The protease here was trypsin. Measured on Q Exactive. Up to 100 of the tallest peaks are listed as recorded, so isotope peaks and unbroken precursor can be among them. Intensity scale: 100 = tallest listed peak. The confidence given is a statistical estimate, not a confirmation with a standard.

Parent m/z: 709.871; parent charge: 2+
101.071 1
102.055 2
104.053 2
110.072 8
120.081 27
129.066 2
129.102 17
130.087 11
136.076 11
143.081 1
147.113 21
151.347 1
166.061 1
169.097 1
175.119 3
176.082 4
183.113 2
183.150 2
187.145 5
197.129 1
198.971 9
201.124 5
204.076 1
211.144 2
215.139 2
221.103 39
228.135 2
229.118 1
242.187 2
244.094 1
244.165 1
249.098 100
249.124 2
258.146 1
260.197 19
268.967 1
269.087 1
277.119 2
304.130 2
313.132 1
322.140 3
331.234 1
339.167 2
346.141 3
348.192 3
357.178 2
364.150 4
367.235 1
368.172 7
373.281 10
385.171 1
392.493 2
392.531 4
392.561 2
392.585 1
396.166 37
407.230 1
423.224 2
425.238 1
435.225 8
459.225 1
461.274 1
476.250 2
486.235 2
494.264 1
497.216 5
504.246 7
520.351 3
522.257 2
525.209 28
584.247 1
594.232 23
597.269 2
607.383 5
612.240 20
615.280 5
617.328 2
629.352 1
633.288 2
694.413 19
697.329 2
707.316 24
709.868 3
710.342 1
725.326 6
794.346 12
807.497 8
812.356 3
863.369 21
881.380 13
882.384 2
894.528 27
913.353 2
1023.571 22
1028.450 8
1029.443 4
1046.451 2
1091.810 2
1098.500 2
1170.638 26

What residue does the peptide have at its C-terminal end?
Lysine, K.

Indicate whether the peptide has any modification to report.
Yes, the peptide is modified: cyclisation to pyroglutamate on the N-terminus.

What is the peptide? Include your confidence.
[-17.0265]-QHFESISSFILK
Reliability: very strong, 99%

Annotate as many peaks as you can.
147.113 = y1+ +K, 260.197 = y2+ +L, 373.281 = y3+ +I, 520.351 = y4+ +F, 607.383 = y5+ +S, 694.413 = y6+ +S, 807.497 = y7+ +I, 894.528 = y8+ +S, 1023.571 = y9+ +E, 1170.638 = y10+ +F, 249.098 = b2+ +[-17.0265]-QH, 396.166 = b3+ +F, 525.209 = b4+ +E, 612.240 = b5+ +S, 725.326 = b6+ +I, 812.356 = b7+ +S, 1046.451 = b9+ +SF, 129.102 = y1-H2O+, 130.087 = y1-NH3+, 242.187 = y2-H2O+, 594.232 = b5-H2O+, 707.316 = b6-H2O+, 794.346 = b7-H2O+, 881.380 = b8-H2O+, 1028.450 = b9-H2O+, 221.103 = a2+, 368.172 = a3+, 497.216 = a4+, 584.247 = a5+, 697.329 = a6+, 709.868 = precursor++, 183.113 = internal-SI-H2O, 201.124 = internal-SI, 249.124 = internal-FE-CO, 277.119 = internal-FE, 304.130 = internal-SSF-H2O, 322.140 = internal-SSF, 346.141 = internal-FES-H2O, 348.192 = internal-SFI, 364.150 = internal-FES, 435.225 = internal-ISSF, 461.274 = internal-SFIL, 101.071 = immonium Q, 102.055 = immonium E, 110.072 = immonium H, 120.081 = immonium F, 882.384 = b8-H2O+ isotope

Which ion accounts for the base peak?
m/z 249.098 corresponds to b2+, i.e. the first 2 residues (QH), charge 1+.

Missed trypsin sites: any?
There are none.